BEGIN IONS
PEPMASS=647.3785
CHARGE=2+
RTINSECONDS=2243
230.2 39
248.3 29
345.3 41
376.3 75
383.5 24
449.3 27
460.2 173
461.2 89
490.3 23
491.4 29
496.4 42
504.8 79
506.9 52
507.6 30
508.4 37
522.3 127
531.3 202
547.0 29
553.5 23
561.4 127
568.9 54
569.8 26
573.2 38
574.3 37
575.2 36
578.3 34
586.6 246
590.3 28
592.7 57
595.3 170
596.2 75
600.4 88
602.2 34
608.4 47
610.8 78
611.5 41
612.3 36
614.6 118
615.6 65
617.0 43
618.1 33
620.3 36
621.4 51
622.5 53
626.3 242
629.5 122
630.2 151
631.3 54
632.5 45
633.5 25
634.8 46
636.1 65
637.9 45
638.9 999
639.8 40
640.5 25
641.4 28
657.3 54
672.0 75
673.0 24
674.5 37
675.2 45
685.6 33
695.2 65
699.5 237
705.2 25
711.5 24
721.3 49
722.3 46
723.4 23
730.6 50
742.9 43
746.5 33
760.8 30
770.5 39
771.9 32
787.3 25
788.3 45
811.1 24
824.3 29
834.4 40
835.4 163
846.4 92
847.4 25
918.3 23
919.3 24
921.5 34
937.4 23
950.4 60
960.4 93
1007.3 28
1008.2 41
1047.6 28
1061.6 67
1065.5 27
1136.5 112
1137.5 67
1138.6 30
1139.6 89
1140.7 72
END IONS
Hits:
#1 (tmt)-DDLTIMK(tmt) [95%]
Mods: a TMT 6/10/11-plex tag on the N-terminus and a TMT 6/10/11-plex tag on K7
Precursor mass error: +0.7 ppm
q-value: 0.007
Observed mass: 1292.742 Da
Interpreted peaks: 345.3 [b1], 376.3 [y1], 460.2 [b2], 490.3 [y2-NH3], 573.2 [b3], 620.3 [y3], 674.5 [b4], 787.3 [b5]

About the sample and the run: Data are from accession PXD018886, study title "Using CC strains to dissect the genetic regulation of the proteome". Sample from Mus musculus. Recorded for this sample: material: liver; strain: Collaborative Cross inbred strains (mixed); mixed: 10 Collaborative Cross mice of both sexes plus pooled reference channel. Digestion was done with trypsin. Tandem mass spectra were obtained on Orbitrap Fusion Lumos by means of CID fragmentation. Fragment masses are of low resolution, good to about 0.5 m/z.